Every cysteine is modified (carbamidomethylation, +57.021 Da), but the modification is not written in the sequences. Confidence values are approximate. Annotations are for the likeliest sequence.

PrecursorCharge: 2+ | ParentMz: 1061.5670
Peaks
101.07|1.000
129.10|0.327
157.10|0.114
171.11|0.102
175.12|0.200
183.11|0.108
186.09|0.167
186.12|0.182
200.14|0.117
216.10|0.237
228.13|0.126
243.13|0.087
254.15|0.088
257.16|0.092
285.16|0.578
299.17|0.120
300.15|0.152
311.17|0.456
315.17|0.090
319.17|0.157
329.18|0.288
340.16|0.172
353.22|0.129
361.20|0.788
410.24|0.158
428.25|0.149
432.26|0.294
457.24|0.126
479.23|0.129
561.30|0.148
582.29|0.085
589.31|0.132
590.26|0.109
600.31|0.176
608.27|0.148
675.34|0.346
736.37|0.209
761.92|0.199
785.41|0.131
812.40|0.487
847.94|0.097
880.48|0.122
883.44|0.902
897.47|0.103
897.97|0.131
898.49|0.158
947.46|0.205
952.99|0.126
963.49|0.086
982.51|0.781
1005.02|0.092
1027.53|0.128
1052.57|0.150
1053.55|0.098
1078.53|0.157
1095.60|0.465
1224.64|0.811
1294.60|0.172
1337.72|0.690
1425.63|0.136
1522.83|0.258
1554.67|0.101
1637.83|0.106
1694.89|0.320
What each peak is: 101.07 imm Q, 129.10 int VG-CO, 157.10 int VG, 171.11 int VA, 175.12 y1, 183.11 b2-H2O, 186.12 int GK, 200.14 int QV-CO, 216.10 int SQ, 228.13 int QV, 243.13 int IE, 285.16 int QVG, 311.17 b3-H2O, 315.17 int SQV, 319.17 y3, 329.18 b3, 410.24 b4-H2O, 428.25 b4, 432.26 y4, 561.30 y5, 582.29 b6-H2O, 600.31 b6, 675.34 y6, 761.92 y14²⁺, 785.41 b8, 812.40 y7, 847.94 y16²⁺, 880.48 b9-H2O, 883.44 y8, 897.47 y17²⁺, 897.97 y17²⁺ iso1, 898.49 b9, 952.99 y18-NH3²⁺, 982.51 y9, 1005.02 y19²⁺, 1027.53 b10, 1052.57 parent-H2O²⁺, 1095.60 y10, 1224.64 y11, 1337.72 y12, 1522.83 y14, 1637.83 y15, 1694.89 y16
Likeliest peptide: ISQVGDGKIEIVAHNELSGR 0.99
Modifications: none
Mass error: +0.8 ppm
Intensity explained: 77%
Backbone bonds with an ion: 16 of 19
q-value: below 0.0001
From protein: 60S ribosomal protein L22 (NCU06661, Q1K6Z3)
Organism: Neurospora crassa
Measured neutral mass: 2121.119 Da
Stretches of unproven order: S2-Q3, G7-K8, S18-G19

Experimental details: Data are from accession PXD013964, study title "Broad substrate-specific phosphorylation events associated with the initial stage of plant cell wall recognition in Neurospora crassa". Origin (species): Neurospora crassa. Experimental condition: strain: FGSC 2489; genotype: wild type; medium: Vogel's salts, pre-grown on 2% sucrose; treatment: D-xylose; dose: 2 mM; time: 2 minute. Digestion protease: trypsin. The instrument used was Q Exactive.